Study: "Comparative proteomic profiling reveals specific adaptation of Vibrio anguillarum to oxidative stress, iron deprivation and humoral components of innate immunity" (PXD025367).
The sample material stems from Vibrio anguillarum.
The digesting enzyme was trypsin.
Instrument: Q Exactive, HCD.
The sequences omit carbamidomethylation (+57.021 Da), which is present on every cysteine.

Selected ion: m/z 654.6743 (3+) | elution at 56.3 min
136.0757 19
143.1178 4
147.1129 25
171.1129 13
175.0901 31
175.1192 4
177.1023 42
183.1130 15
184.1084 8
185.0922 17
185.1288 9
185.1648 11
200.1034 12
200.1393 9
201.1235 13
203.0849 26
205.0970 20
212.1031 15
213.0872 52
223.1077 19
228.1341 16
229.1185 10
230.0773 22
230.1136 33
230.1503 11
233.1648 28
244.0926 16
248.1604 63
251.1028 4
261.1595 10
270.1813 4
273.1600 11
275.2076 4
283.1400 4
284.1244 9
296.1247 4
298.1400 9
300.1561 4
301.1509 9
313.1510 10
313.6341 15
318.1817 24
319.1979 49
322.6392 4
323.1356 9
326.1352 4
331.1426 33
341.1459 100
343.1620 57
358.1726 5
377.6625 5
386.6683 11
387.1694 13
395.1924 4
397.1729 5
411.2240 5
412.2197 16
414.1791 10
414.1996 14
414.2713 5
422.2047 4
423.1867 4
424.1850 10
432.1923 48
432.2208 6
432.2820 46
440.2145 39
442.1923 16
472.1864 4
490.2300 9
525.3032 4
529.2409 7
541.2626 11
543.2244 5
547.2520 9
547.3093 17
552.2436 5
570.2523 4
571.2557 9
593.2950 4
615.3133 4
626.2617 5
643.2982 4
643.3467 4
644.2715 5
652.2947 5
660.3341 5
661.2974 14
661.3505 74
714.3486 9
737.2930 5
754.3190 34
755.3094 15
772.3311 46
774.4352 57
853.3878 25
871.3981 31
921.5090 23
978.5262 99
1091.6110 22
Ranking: {"MAQTPDQVLGFLNDLATK": "99%"}
Chemical formula: C86H140N22O28S
Share of listed intensity explained: 81%
Backbone bonds with an ion: 16 of 17
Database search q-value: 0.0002
Assigned peaks: 147.1129 (y1) | 248.1604 (y2) | 319.1979 (y3) | 432.2820 (y4) | 547.3093 (y5) | 661.3505 (y6) | 774.4352 (y7) | 921.5090 (y8) | 978.5262 (y9) | 1091.6110 (y10) | 203.0849 (b2) | 331.1426 (b3) | 432.1923 (b4) | 529.2409 (b5) | 644.2715 (b6) | 772.3311 (b7) | 871.3981 (b8) | 230.1503 (y2-H2O) | 414.2713 (y4-H2O) | 643.3467 (y6-H2O) | 414.1791 (b4-H2O) | 626.2617 (b6-H2O) | 754.3190 (b7-H2O) | 755.3094 (b7-NH3) | 853.3878 (b8-H2O) | 175.0901 (a2) | 143.1178 (internal LG-CO) | 171.1129 (internal LG) | 177.1023 (internal GF-CO) | 185.0922 (internal PD-CO) | 185.1288 (internal LA) | 200.1034 (internal AQ) | 200.1393 (internal QV-CO) | 201.1235 (internal DL-CO) | 205.0970 (internal GF) | 212.1031 (internal QT-H2O) | 213.0872 (internal PD) | 228.1341 (internal QV) | 229.1185 (internal DL) | 230.0773 (internal ND) | 230.1136 (internal QT) | 233.1648 (internal FL-CO) | 244.0926 (internal DQ) | 261.1595 (internal FL) | 270.1813 (internal VLG) | 283.1400 (internal AQT-H2O) | 300.1561 (internal DLA) | 301.1509 (internal AQT) | 318.1817 (internal LGF) | 341.1459 (internal PDQ) | 343.1620 (internal DQV) | 414.1996 (internal NDLA) | 440.2145 (internal PDQV) | 442.1923 (internal QTPD) | 490.2300 (internal FLND)